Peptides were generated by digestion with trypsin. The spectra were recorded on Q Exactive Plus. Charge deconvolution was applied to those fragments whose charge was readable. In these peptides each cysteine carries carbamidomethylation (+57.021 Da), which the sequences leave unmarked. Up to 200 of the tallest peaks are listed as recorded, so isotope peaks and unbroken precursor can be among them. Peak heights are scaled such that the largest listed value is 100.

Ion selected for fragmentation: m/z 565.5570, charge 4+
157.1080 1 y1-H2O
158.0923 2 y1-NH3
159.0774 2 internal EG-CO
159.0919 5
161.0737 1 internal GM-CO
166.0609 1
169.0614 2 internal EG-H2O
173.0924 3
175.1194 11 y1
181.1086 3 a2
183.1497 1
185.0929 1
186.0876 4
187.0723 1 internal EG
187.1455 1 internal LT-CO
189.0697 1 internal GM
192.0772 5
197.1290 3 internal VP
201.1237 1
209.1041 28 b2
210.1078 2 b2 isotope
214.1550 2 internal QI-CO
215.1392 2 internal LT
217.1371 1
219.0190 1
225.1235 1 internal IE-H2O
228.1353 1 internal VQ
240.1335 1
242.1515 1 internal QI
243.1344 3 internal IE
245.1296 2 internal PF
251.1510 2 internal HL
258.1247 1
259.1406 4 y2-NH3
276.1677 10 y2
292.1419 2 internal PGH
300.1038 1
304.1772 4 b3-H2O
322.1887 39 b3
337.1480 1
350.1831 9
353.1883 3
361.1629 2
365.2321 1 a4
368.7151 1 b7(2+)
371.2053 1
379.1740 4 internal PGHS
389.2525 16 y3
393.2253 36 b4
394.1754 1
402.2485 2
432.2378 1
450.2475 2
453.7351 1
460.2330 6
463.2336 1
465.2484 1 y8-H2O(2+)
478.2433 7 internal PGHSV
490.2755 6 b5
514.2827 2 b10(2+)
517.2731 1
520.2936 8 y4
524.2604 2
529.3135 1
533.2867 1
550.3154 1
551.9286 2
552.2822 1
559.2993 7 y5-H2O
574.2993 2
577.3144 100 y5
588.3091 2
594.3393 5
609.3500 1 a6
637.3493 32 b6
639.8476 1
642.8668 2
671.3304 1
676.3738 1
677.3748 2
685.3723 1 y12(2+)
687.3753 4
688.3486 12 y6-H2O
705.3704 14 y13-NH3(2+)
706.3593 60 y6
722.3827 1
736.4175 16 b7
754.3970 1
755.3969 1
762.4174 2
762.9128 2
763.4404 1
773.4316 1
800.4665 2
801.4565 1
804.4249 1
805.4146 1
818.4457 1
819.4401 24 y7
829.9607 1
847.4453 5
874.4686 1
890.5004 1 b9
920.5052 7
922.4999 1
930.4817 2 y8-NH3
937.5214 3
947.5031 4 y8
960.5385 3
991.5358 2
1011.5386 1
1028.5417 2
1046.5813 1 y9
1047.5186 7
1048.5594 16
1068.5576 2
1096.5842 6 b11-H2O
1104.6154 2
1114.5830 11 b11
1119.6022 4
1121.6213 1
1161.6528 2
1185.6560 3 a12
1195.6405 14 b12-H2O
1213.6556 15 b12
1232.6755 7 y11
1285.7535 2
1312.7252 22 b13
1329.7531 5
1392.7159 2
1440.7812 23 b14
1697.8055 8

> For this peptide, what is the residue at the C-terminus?
R, that is, arginine.

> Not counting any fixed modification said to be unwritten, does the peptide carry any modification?
No reportable modification.

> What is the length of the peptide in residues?
Residues: 21.

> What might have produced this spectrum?
AHLAPFVPGHSVVQIEGMLTR
Posterior probability: 0.99

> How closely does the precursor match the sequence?
The theoretical m/z is 565.5571, which gives an error of -0.2 ppm.

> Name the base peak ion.
m/z 577.3144 is assigned as y5, that is, the last 5 residues (GMLTR), charge 1+.

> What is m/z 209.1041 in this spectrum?
That peak, m/z 209.1041, is b2: the first 2 residues (AH), charge 1+.